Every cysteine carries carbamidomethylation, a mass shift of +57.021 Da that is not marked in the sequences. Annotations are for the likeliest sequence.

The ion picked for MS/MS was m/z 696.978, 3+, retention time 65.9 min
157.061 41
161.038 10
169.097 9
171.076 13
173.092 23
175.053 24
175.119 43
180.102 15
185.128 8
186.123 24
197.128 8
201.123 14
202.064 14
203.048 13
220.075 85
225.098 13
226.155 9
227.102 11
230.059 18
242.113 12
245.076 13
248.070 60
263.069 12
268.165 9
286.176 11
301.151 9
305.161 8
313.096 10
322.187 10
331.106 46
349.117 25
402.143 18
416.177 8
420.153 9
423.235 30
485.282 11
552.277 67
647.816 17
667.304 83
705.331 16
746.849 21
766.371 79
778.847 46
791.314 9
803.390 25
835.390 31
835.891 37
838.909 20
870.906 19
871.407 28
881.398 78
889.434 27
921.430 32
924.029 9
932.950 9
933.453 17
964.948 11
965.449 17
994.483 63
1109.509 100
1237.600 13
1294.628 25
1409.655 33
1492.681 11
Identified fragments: y1+ +R = 175.12; y2+ +F = 322.19; y3+ +T = 423.24; y4+ +E = 552.28; y5+ +D = 667.30; y6+ +V = 766.37; y7+ +D = 881.40; y8+ +L = 994.48; y9+ +D = 1109.51; y10+ +K = 1237.60; y11+ +G = 1294.63; y11++ = 647.82; y12+ +N[Deamidated] = 1409.66; y12++ = 705.33; y13++ +M[Oxidation] = 778.85; y14++ +L = 835.39; y15++ +A = 870.91; y16++ +T = 921.43; y17++ +S = 964.95; b2+ +CS = 248.07; b3+ +T = 349.12; b4+ +A = 420.15; y2-NH3+ = 305.16; y13-CH4SO+ = 1492.68; y13-CH4SO++ = 746.85; y14-CH4SO++ = 803.39; y15-CH4SO++ = 838.91; y16-CH4SO++ = 889.43; y17-CH4SO++ = 932.95; b2-H2O+ = 230.06; b3-H2O+ = 331.11; b4-H2O+ = 402.14; a2+ = 220.08; internal TA = 173.09; internal AL = 185.13; internal GK = 186.12; internal DE = 245.08; internal M[Oxidation]N[Deamidated] = 263.07; internal TAL-H2O = 268.17; internal TAL = 286.18; internal N[Deamidated]GK = 301.15; internal N[Deamidated]GKD = 416.18; y14++ isotope = 835.89; y15++ isotope = 871.41; y17-CH4SO++ isotope = 933.45; y17++ isotope = 965.45
Candidate: CSTALM[Oxidation]N[Deamidated]GKDLDVDETFR
Probability: 0.99
Elemental formula: C85H137N23O34S2; Precursor neutral mass: 2087.912 Da; Residues the ladder does not order: none

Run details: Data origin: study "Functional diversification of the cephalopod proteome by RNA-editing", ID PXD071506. Organisms in this study: Homo sapiens and Doryteuthis pealeii. For digestion, trypsin was used. The instrument in this experiment was Orbitrap Exploris 480; ions were fragmented by HCD.